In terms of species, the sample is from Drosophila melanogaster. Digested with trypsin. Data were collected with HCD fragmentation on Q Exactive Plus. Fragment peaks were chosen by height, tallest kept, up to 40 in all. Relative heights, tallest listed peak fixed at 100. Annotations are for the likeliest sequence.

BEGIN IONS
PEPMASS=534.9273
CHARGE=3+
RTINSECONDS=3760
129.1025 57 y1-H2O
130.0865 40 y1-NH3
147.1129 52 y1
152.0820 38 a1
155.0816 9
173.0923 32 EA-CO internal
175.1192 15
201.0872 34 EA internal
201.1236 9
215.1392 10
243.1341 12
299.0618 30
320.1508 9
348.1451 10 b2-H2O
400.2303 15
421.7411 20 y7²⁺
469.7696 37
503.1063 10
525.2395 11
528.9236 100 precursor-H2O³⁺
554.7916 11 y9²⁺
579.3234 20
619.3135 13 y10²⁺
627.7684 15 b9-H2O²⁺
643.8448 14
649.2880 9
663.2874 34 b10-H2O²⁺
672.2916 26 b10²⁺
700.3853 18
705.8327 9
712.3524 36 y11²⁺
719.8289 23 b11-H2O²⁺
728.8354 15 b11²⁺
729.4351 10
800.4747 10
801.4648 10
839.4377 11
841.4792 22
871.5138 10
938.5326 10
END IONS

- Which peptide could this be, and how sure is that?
  [Acetyl]-HWEHEERPEAIK - very likely

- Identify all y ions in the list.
  y1, y7, y9, y10 and y11.

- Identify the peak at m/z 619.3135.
  m/z 619.3135 is y10²⁺: the last 10 residues (EHEERPEAIK), charge 2+.

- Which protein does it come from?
  Hypoxia up-regulated protein 1 (Grp170, O46067), residues 750 to 761; the same sequence is also encoded elsewhere (other genes: 1).

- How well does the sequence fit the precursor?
  theoretical_mz=534.9268; error=+0.9 ppm.